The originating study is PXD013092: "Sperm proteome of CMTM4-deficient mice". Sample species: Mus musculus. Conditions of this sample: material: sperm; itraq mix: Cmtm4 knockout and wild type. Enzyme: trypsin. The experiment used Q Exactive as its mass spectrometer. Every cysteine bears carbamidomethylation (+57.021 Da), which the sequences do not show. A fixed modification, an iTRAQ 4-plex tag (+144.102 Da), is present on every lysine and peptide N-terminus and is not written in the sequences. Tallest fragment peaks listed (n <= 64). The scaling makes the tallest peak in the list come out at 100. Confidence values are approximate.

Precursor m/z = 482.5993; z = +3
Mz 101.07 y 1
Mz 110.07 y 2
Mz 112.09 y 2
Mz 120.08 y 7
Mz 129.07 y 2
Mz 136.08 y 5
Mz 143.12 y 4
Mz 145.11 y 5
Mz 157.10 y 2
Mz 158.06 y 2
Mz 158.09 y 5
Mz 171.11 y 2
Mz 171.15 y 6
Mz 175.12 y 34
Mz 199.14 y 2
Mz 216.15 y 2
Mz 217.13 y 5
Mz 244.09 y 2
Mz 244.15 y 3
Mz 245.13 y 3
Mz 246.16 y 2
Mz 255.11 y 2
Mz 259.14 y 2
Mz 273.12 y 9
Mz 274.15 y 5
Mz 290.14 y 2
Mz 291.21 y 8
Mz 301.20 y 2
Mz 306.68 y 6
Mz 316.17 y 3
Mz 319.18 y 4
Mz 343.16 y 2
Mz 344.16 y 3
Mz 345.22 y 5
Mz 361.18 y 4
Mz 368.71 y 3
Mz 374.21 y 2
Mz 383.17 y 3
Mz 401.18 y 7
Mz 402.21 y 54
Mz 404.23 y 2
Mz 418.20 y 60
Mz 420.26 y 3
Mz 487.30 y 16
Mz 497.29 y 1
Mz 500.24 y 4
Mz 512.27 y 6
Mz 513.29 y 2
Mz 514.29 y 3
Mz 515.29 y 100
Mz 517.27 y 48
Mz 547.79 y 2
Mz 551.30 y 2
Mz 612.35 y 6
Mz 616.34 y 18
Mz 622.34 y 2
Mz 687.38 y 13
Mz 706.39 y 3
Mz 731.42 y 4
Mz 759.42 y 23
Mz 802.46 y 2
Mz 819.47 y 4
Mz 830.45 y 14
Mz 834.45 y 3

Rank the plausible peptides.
{"EQIPFAVVGADR": "near certain"}

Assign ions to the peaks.
175.12 y1 +R
290.14 y2 +D
361.18 y3 +A
418.20 y4 +G
517.27 y5 +V
259.14 y5^2+
616.34 y6 +V
687.38 y7 +A
834.45 y8 +F
274.15 b1 +E
402.21 b2 +Q
515.29 b3 +I
612.35 b4 +P
759.42 b5 +F
830.45 b6 +A
158.09 y1-NH3
273.12 y2-NH3
344.16 y3-NH3
401.18 y4-NH3
500.24 y5-NH3
497.29 b3-H2O
246.16 a1
374.21 a2
487.30 a3
731.42 a5
802.46 a6
129.07 internal GA
143.12 internal AV-CO
157.10 internal VG
171.11 internal AV
171.15 internal VV-CO
199.14 internal VV
217.13 internal PF-CO
244.09 internal GAD
245.13 internal PF
316.17 internal PFA
343.16 internal VGAD
101.07 imm(Q)
112.09 imm(R-NH3)
120.08 imm(F)
145.11 tag ion

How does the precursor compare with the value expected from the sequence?
Calculated m/z: 482.6005; error: -2.4 ppm.

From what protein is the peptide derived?
Septin-9 (Septin12, A0A2R8VJU7), residues 241 to 252.

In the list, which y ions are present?
y1, y2, y3, y4, y5, y6, y7 and y8.

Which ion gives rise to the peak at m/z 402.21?
The ion observed at m/z 402.21 is b2. It represents the first 2 residues (EQ), charge 1+.